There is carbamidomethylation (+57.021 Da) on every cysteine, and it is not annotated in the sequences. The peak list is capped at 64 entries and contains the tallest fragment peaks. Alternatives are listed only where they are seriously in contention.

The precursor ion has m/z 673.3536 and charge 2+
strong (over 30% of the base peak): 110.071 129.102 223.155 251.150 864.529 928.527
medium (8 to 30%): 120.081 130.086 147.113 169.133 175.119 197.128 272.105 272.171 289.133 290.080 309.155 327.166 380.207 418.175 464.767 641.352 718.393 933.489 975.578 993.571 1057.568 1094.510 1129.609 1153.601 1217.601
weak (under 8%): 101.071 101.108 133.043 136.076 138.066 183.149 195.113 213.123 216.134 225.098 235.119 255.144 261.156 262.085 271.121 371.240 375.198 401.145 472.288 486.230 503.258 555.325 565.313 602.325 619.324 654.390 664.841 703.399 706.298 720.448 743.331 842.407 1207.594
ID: KCEPIVM(+15.99)TVPR
How sure: 0.99
Formula: C57H100N16O17S2
Monoisotopic mass: 1344.6894 Da
Precursor mass error: +2.4 ppm
Share of listed intensity explained: 43%
From protein: Coronin-1B (CORO1B, Q9BR76)
Taxon: Homo sapiens
Measured neutral mass: 1344.693 Da
Order not fixed by the main ion series: P4-I5
Matched peaks: 101.108 a1 | 133.043 imm. C(cam) | 175.119 y1 | 255.144 y2-NH3 | 271.121 b2-H2O | 272.105 b2-NH3 | 272.171 y2 | 289.133 b2 | 371.240 y3 | 401.145 b3-NH3 | 418.175 b3 | 464.767 y8²⁺ | 472.288 y4 | 555.325 y5-CH4SO | 619.324 y5 | 641.352 parent-CH4SO²⁺ | 654.390 y6-CH4SO | 664.841 parent-NH3²⁺ | 718.393 y6 | 864.529 y8-CH4SO | 928.527 y8 | 993.571 y9-CH4SO | 1057.568 y9 | 1153.601 y10-CH4SO | 1217.601 y10
Probable second peptide in the scan: HLFETDVQNNK [z=2] - 147.113 y1 | 251.150 b2 | 261.156 y2 | 375.198 y3 | 503.258 y4 | 602.325 y5 | 743.331 b6 | 842.407 b7 | 1094.510 y9 | 1207.594 y10

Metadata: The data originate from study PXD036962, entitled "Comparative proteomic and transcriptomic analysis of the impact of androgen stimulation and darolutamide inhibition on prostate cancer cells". Taxonomy: Homo sapiens. Sample details: strain: VCaP; material: prostate cancer cell line. enzyme=trypsin. Data were collected with HCD fragmentation on Q Exactive Plus.